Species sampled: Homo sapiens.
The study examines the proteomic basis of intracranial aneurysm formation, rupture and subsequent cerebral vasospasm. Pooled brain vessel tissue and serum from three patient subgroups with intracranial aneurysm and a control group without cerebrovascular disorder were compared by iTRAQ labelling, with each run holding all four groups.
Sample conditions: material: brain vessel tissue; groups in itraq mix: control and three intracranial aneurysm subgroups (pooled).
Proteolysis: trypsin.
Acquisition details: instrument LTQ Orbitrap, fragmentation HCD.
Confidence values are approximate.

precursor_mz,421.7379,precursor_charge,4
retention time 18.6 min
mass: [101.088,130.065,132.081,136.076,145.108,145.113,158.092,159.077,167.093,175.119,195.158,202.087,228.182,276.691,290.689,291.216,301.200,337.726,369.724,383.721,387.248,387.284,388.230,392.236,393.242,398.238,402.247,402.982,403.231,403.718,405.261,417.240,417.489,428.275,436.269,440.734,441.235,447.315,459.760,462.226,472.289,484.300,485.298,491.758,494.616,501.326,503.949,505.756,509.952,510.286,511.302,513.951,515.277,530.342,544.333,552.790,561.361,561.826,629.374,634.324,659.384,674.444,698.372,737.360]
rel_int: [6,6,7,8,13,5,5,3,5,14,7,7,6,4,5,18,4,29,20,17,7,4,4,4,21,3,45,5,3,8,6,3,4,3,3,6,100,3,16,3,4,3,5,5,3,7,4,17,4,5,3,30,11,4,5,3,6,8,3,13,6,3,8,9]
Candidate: (itraq4)-K(itraq4)YE(cam)DEINK(itraq4)R - fairly high, 90%
PTMs: an iTRAQ 4-plex tag on the N-terminus, an iTRAQ 4-plex tag on K1, carbamidomethylation on E3 and an iTRAQ 4-plex tag on K8
Chemical formula: C65[13C]9H122N19[15N]3O22
Error: -5.5 ppm
Bonds covered: 8 of 8
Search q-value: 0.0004
Neutral mass: 1682.922 Da
Matched peaks:
mz,ion
136.076,imm. Y
145.108,tag ion
158.092,y1-17
175.119,y1
290.689,b2^2
337.726,y4^2
383.721,b3^2
387.248,int. NK(itraq4)
393.242,y5-18^2
402.247,y5^2
417.240,prec-18^4
417.489,prec-18^4 iso1
441.235,b4^2
447.315,y2
459.760,y6^2
503.949,b8^3
505.756,b5^2
544.333,y3-17
552.790,y7^2
561.361,y3
629.374,int. EINK(itraq4)
634.324,y8^2
674.444,y4